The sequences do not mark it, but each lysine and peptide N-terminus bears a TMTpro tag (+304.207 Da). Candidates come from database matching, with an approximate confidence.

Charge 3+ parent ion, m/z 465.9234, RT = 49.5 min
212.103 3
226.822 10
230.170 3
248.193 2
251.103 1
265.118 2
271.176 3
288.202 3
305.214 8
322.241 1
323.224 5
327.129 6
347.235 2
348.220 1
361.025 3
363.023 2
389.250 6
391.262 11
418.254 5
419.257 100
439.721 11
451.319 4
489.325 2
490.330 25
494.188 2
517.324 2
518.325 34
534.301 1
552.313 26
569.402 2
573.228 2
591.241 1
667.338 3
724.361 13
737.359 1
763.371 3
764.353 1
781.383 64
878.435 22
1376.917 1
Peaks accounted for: 288.202 = y2, 389.250 = y3, 552.313 = y4, 667.338 = y5, 724.361 = y6, 781.383 = y7, 878.435 = y8, 439.721 = y8^2, 419.257 = b1, 518.325 = b2, 271.176 = y2-17, 534.301 = y4-18, 763.371 = y7-18, 764.353 = y7-17, 391.262 = a1, 490.330 = a2, 212.103 = int PGG, 265.118 = int YT, 327.129 = int PGGD, 591.241 = int PGGDYT, 305.214 = tag ion
ID: NVPGGDYTIR (very high)
Calculated mass: 1394.7479 Da
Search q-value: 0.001
Taxon: Bdellovibrio bacteriovorus
Precursor neutral mass: 1394.748 Da
Order not fixed by the main ion series: I9-R10

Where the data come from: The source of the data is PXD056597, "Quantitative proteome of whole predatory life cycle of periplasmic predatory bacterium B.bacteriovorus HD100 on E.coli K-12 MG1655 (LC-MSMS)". The sample was prepared from Bdellovibrio bacteriovorus HD100. The protein sample was treated with trypsin for digestion. Run on Orbitrap Fusion Lumos.